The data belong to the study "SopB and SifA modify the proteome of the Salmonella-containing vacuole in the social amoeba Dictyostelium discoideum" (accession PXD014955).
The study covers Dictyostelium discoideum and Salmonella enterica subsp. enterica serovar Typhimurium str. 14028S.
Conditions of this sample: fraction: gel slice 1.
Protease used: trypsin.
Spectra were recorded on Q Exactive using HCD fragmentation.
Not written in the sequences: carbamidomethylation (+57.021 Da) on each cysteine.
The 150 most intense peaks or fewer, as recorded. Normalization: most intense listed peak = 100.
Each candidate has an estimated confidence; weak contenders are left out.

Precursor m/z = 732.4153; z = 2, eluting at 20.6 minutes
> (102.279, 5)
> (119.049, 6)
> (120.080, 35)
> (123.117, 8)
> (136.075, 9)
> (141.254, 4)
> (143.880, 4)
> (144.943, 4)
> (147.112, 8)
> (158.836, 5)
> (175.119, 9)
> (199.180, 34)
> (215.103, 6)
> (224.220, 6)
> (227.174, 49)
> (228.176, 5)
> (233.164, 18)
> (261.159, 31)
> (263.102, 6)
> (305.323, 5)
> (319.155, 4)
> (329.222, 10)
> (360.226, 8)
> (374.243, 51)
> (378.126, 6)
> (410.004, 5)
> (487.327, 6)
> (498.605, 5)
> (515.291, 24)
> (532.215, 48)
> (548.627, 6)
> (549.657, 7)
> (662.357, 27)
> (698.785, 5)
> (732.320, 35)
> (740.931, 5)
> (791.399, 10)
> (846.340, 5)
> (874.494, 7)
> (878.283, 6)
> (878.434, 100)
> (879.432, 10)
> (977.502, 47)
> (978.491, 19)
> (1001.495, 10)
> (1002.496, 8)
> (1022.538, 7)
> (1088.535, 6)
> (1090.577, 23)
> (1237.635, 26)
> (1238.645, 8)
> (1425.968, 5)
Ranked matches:
  ILFLVSEFPGSVR	99%
Error: -1.6 ppm; Backbone bonds with an ion: 8 of 12; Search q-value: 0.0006; From protein: ABC transporter A family member 2 (abcA2, Q8T6J5); Organism: Dictyostelium discoideum
Ions assigned: 878.434 y8+; 374.243 b3+; 227.174 b2+; 977.502 y9+; 120.080 immonium F; 199.180 a2+; 261.159 internal LF; 662.357 y6+; 1237.635 y11+; 515.291 y5+; 1090.577 y10+; 233.164 internal LF-CO; 791.399 y7+; 879.432 y8+ 13C; 175.119 y1+; 360.226 internal FLV; 1238.645 y11+ 13C; 487.327 b4+; 228.176 b2+ 13C